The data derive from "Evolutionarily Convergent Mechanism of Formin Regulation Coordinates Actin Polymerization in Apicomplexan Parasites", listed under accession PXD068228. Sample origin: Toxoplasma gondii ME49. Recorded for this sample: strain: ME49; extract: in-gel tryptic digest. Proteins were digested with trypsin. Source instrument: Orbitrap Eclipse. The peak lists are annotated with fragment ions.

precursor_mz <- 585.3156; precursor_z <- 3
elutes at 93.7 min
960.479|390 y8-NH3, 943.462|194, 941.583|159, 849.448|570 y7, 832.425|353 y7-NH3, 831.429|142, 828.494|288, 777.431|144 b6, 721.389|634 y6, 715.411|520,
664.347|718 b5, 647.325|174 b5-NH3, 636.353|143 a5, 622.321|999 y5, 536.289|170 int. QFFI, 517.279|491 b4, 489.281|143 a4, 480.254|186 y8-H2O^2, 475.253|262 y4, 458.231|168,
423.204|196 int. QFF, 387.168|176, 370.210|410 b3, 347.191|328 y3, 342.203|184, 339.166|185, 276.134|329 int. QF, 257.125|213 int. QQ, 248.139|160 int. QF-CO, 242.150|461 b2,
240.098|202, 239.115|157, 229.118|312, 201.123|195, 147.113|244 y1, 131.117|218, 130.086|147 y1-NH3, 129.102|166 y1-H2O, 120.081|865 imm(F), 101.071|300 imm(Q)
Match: LQQFFIQQVFQAEK, probability 99%
Modifications: none; Chemical formula: C83H124N20O22; Mass error: +2.9 ppm; Bond coverage: 11 of 13; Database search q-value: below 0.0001; From protein: Myosin H (TGME49_243250, A0A125YQD4); Taxon: Toxoplasma gondii; Stretches of unproven order: L1-Q2, A12-E13